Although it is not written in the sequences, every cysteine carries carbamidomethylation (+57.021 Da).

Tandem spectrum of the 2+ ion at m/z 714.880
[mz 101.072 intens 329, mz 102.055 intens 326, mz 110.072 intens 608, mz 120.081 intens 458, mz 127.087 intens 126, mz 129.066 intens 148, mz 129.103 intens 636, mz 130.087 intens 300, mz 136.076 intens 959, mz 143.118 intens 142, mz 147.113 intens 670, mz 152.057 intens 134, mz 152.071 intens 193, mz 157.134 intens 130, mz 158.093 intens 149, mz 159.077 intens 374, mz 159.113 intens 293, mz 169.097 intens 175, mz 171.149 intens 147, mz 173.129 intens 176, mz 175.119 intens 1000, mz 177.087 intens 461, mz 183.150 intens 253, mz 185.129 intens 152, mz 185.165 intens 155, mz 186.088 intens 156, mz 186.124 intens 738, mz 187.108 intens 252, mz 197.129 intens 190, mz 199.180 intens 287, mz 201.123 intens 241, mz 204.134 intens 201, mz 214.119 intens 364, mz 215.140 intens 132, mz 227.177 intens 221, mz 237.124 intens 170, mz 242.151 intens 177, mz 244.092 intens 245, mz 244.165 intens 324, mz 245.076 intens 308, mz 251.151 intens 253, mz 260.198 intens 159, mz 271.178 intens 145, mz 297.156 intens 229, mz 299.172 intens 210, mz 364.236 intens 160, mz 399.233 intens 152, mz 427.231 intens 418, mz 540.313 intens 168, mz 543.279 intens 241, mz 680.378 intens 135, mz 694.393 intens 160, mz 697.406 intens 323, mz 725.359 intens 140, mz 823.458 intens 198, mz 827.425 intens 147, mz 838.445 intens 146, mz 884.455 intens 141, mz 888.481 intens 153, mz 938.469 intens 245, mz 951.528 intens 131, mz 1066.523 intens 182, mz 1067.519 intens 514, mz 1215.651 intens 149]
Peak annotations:
m/z 110.072: Imm-H
m/z 129.103: y1-H2O
m/z 130.087: y1-NH3
m/z 136.076: Imm-Y
m/z 147.113: y1
m/z 186.124: a2
m/z 214.119: b2
m/z 244.092: int(DGA)
m/z 244.165: y2
m/z 297.156: b3-H2O
m/z 725.359: y7
m/z 838.445: y8
m/z 951.528: y9
m/z 1066.523: b10-H2O
m/z 1067.519: b10-NH3
m/z 1215.651: y11
Possible identities:
* NVTYLLDGAHTPK, 99%
Calculated mass: 1427.7409 Da | Matched intensity: 36% | Taxon: Caenorhabditis elegans

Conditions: Species in the dataset: Caenorhabditis elegans and Homo sapiens. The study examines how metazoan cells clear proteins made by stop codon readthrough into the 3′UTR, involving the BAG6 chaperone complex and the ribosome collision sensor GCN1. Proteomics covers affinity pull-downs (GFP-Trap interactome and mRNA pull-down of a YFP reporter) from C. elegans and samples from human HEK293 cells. The enzyme used for digestion was trypsin. Fragmentation: HCD; instrument: Q Exactive HF.